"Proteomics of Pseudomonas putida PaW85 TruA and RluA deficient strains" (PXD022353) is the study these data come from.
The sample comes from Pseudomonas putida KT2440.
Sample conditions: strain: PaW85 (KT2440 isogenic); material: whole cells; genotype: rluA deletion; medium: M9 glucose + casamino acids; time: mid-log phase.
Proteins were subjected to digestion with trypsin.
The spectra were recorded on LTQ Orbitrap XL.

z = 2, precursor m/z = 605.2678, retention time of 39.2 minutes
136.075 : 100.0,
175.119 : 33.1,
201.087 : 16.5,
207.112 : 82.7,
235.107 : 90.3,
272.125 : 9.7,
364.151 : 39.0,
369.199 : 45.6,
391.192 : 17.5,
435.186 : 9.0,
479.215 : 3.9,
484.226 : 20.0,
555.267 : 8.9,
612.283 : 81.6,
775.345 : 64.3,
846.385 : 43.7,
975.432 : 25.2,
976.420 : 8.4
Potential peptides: {"YAEAYGAN(+0.98)GHR": "99%"}
Calculated monoisotopic mass: 1208.5210 Da; Bond coverage: 8 of 10; From protein: Acetolactate synthase (PP_1157, Q877U6); Residues: 490-500; Protein's organism: Pseudomonas putida; Precursor neutral mass: 1208.521 Da; Order taken from the database: Y1-A2, G9-H10
What each peak is: [(136.075, "imm. Y"), (175.119, "y1"), (201.087, "internal AE"), (207.112, "a2"), (235.107, "b2"), (272.125, "internal AEA"), (364.151, "b3"), (369.199, "y3"), (435.186, "b4"), (479.215, "y9-H2O(2+)"), (484.226, "y4"), (555.267, "y5"), (612.283, "y6"), (775.345, "y7"), (846.385, "y8"), (975.432, "y9")]